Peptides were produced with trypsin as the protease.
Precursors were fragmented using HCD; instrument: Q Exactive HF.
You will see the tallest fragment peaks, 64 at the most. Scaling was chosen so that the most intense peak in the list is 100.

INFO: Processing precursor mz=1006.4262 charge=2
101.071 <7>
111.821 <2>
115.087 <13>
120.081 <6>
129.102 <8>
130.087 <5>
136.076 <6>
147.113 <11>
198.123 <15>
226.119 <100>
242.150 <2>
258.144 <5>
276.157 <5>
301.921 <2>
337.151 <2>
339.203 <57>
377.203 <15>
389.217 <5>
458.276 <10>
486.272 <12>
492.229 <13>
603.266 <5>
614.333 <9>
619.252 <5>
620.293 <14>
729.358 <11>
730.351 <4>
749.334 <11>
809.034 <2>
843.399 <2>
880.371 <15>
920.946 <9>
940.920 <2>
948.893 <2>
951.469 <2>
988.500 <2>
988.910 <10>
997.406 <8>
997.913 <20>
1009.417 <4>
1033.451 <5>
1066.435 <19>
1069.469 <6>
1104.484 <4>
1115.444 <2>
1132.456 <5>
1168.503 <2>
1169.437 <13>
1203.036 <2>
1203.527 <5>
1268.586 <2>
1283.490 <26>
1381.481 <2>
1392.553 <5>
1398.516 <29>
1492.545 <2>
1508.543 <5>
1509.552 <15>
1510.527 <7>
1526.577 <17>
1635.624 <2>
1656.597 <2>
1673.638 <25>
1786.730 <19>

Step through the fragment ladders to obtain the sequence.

Precursor neutral mass is 2010.838 Da (m/z 1006.4262, charge state 2+).

y-ion series, C-terminus onward, starting at 19.018 (water plus a proton):
y1 147.113: +128.095 = K
y2 276.157: +129.044 = E
y3 377.203: +101.046 = T
y4 492.229: +115.026 = D
y5 620.293: +128.064 = Q
y6 749.334: +129.041 = E
y7 880.371: +131.037 = M
y8 1009.417: +129.046 = E
y9 1066.435: +57.018 = G
y10 1169.437: +103.002 = C
y11 1283.490: +114.053 = N
y12 1398.516: +115.026 = D
y13 1526.577: +128.061 = Q
y14 1673.638: +147.061 = F
y15 1786.730: +113.092 = L/I
Whole peptide (MH+) minus the last y ion: 225.12 = a gap that could be P + Q

We read the b series from the N-terminus, starting from a proton (1.007):
b2 226.119: +225.112 = a gap that could be P + Q
b3 339.203: +113.084 = L/I
b4 486.272: +147.069 = F
b5 614.333: +128.061 = Q
b6 729.358: +115.025 = D
b7 843.399: +114.041 = N
b? 1392.553: +549.154 = residues not identified by this step
b? 1635.624: +243.071 = a gap that could be D + Q, or E + N
Remainder from the last b ion to MH+ minus water: 358.21 = residues not identified by this step

Sequence with mass gaps: [225.112 Da]LFQDNCGEMEQDTEK. L stands for leucine or isoleucine, which have the same mass.

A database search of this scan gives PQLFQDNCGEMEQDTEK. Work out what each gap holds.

225.112 Da is PQ, whose residues add up to 225.111.
Whole peptide: calculated 2010.830 Da, measured 2010.838.

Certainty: 99%
Annotated peaks: 147.113 y1, 276.157 y2, 377.203 y3, 492.229 y4, 620.293 y5, 749.334 y6, 880.371 y7, 1009.417 y8, 1066.435 y9, 1169.437 y10, 1283.490 y11, 1398.516 y12, 1526.577 y13, 1673.638 y14, 1786.730 y15, 226.119 b2, 339.203 b3, 486.272 b4, 614.333 b5, 729.358 b6, 843.399 b7, 1392.553 b12, 1635.624 b14, 129.102 y1-H2O, 130.087 y1-NH3, 258.144 y2-H2O, 603.266 y5-NH3, 1381.481 y12-NH3, 1509.552 y13-NH3, 1656.597 y14-NH3, 948.893 y16-H2O²⁺, 1115.444 b10-NH3, 198.123 a2, 458.276 a4, 997.406 p-H2O²⁺, 997.913 p-NH3²⁺, 242.150 int QL, 389.217 int QLF, 101.071 Q immonium, 120.081 F immonium